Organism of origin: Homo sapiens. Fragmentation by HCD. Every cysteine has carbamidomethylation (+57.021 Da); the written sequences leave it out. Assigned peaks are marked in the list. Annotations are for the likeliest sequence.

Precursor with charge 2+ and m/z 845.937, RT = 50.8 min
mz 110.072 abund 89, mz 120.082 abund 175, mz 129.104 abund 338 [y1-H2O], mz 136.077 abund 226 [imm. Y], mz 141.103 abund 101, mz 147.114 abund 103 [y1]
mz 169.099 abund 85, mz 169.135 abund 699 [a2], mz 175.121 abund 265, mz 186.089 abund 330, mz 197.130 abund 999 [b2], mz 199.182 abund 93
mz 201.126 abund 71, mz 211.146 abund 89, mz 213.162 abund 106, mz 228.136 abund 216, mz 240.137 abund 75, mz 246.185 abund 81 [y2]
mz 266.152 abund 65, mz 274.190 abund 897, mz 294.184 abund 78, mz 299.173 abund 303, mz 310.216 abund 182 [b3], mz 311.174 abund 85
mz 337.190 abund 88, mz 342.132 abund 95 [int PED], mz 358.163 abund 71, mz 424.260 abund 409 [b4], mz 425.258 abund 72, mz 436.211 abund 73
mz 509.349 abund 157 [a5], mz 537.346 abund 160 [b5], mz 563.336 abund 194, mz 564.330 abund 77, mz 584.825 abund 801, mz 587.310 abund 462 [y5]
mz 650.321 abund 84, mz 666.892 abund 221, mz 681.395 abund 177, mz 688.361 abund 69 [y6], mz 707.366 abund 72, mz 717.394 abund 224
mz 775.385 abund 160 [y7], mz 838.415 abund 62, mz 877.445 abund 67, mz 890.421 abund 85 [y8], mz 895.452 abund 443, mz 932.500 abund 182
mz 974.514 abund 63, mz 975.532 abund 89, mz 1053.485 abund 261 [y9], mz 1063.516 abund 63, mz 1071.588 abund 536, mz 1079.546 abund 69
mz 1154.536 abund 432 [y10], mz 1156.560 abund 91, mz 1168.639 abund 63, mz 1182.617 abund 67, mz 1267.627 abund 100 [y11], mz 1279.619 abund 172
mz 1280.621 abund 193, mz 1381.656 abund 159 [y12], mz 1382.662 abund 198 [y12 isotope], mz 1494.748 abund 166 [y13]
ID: PVINITYDSTPEDVK, 0.99
Modified residues: none | Elemental formula: C75H119N17O27 | Theoretical neutral mass: 1689.8461 Da | Intensity explained: 43% | Organism: Homo sapiens | Measured neutral mass: 1689.859 Da | Residues the ladder does not order: P1-V2, P11-D13